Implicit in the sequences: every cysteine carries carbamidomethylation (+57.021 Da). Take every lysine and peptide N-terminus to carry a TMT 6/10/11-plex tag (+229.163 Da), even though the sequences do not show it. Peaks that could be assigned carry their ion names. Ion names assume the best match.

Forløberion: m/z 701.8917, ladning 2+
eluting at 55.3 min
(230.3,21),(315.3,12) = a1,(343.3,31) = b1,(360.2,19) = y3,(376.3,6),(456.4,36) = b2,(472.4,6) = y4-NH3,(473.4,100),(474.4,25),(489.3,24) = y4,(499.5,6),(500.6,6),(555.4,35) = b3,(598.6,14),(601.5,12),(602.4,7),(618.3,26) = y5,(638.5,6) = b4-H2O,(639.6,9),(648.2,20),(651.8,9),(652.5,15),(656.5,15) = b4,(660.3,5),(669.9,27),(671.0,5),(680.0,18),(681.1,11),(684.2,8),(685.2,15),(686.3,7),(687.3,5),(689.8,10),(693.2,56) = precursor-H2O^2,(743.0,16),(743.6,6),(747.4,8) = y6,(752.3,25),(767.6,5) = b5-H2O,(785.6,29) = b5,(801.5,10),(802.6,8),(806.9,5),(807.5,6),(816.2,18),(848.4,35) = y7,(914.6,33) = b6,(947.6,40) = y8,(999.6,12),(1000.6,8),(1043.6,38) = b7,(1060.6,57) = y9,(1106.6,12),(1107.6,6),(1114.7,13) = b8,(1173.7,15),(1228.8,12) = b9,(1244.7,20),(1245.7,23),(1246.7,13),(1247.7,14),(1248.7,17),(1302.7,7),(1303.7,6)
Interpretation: LLVTEEEANR - 99%
Molecular formula: C57[13C]4H104N15[15N]O21 | Intensity explained: 47% | Species: Homo sapiens | Residues whose order the peaks leave open: none

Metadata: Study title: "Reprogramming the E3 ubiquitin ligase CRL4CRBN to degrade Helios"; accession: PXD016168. Biological source: Homo sapiens. Digested with trypsin. Tandem mass spectra were obtained on Orbitrap Fusion Lumos by means of CID fragmentation. Fragments were measured at unit resolution, so match them within 0.5 m/z.